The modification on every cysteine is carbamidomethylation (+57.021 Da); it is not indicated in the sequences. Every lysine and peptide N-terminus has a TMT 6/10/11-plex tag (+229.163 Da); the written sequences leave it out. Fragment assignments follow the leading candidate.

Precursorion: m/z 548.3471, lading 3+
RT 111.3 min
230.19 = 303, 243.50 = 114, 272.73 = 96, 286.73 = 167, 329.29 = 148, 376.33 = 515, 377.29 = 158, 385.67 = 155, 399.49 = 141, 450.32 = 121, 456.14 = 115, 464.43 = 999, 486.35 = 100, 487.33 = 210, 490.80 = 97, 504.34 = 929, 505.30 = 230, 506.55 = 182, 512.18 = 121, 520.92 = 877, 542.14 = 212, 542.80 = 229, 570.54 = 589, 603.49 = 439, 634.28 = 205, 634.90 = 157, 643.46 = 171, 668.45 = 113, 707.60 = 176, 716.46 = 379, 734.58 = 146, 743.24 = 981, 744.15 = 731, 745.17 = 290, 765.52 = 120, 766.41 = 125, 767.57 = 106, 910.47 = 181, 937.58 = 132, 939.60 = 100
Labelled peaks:
286.73  b3++
376.33  y1+
377.29  y1+ iso1
464.43  b6++
486.35  y2-H2O+
487.33  y2-NH3+
504.34  y2+
505.30  y2+ iso1
520.92  b7++
570.54  b8++
603.49  y3+
634.28  b9++
668.45  b4-NH3+
716.46  y4+
Rank 1: GREILELVQK - secure
Modifications: only the fixed ones
Chemical formula: C68[13C]8H133N17[15N]2O20
Bond coverage: 5 of 9
Organism: Homo sapiens

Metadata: The biological source of the sample is Homo sapiens. Digestion was done with trypsin. Fragment spectra were generated by CID and measured on Orbitrap Fusion. The fragment scans are low resolution (about ±0.5 m/z).